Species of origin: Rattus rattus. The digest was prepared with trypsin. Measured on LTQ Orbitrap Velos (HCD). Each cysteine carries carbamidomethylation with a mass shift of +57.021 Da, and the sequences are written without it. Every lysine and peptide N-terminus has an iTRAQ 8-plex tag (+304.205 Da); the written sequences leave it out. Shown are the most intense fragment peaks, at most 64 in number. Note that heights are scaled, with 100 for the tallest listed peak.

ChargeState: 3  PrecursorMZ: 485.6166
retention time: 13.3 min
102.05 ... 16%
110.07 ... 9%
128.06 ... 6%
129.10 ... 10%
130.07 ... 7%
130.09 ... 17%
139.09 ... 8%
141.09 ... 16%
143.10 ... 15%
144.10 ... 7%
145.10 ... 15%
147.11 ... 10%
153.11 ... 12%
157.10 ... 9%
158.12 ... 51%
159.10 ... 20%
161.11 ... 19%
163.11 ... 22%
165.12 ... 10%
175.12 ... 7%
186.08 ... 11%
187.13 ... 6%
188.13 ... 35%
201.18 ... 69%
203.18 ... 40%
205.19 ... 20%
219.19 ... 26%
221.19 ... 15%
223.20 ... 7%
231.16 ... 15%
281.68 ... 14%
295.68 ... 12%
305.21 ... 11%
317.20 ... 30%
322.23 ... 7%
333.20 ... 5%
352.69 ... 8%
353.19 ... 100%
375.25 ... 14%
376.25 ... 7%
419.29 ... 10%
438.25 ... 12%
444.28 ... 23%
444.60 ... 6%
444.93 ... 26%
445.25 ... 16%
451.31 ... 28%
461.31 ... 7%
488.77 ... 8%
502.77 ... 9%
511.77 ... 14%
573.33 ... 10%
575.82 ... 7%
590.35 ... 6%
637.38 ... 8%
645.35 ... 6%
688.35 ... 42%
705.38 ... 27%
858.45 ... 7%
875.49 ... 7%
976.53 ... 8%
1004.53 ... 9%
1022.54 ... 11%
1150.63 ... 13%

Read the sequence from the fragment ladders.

The 3+ precursor at m/z 485.6166 corresponds to a neutral mass of 1453.828 Da.

Stepping through the b ions from the N-terminus, beginning from a proton (1.007):
b1 461.31: +460.30 = R with the terminal +304.21
b2 590.35: +129.04 = E
b3 705.38: +115.03 = D
b5 875.49: +170.11 = a gap that may be A + V, or G + L/I (this step gives no order)
b6 1004.53: +129.04 = E
Interval from the last b ion to the full peptide (MH+ less H2O): 432.29 = K(+304.21)

These steps get as far as RED<gap 170.11>EK, leaving the gaps open.

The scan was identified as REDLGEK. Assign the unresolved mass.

170.11 Da is LG, whose residues add up to 170.106.
Whole peptide: calculated 1453.835 Da, measured 1453.828.

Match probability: 0.99
Fragment annotation: {"b3++": 353.19, "b3-NH3": 688.35, "y1": 451.31, "b3": 705.38, "imm E": 102.05, "b1++": 231.16, "b5++": 438.25, "b2++": 295.68, "whole tag": 305.21, "b2-NH3": 573.33, "b6++": 502.77, "b6": 1004.53, "y6-H2O": 976.53, "y6-H2O++": 488.77, "y3": 637.38, "b5": 875.49, "b1": 461.31, "b5-NH3": 858.45, "b2": 590.35}